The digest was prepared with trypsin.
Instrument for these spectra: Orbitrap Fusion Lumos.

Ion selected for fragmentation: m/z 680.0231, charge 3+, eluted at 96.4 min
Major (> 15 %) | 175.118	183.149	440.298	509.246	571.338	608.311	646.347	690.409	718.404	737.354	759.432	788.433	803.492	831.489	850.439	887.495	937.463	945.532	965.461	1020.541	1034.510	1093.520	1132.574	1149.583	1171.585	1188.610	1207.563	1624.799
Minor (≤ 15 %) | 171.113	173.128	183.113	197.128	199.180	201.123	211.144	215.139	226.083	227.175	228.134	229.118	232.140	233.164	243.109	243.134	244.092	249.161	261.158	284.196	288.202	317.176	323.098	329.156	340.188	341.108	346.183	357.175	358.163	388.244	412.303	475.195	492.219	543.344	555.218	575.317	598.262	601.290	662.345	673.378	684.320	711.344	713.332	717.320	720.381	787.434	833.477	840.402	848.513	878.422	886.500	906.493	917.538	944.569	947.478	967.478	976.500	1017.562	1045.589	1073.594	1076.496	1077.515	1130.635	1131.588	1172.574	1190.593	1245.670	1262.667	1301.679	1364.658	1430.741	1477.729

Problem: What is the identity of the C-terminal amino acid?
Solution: The residue is arginine (R).

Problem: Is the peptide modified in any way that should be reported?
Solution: No, nothing to report.

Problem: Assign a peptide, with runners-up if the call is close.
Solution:
1. RLGIMFINQDLEVYNGR (0.99)

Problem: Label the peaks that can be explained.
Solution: 718.404 is b6, 737.354 is y6, 608.311 is y5, 1188.610 is b10, 850.439 is y7, 571.338 is b5, 509.246 is y4, 831.489 is b7, 803.492 is a7, 965.461 is y8, 690.409 is a6, 945.532 is b8, 1207.563 is y10, 1171.585 is b10-NH3, 1093.520 is y9, 175.118 is y1, 440.298 is b4, 229.118 is int DL, 201.123 is int DL-CO, 346.183 is y3, 1076.496 is y9-NH3, 543.344 is a5, 244.092 is int QD, 243.134 is int LE, 243.109 is int NQ, 1430.741 is b12, 492.219 is y4-NH3, 232.140 is y2, 917.538 is a8, 284.196 is int LGI, 329.156 is y3-NH3, 233.164 is int FI-CO, 215.139 is int LE-CO, 171.113 is int LG, 357.175 is int QDL, 261.158 is int FI, 358.163 is int DLE, 412.303 is a4, 1045.589 is a9, 228.134 is int IN, 1073.594 is b9

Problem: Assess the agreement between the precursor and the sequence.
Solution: Computed m/z 680.0228, giving +0.4 ppm error.

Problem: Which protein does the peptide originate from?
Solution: Uncharacterized protein (g.28729, A0A1B6F1M1, Cuerna arida), residues 88 to 104 (shared; other genes: 1).

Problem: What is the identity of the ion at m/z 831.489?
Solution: m/z 831.489 is due to b7, that is, the first 7 residues (RLGIMFI), charge 1+.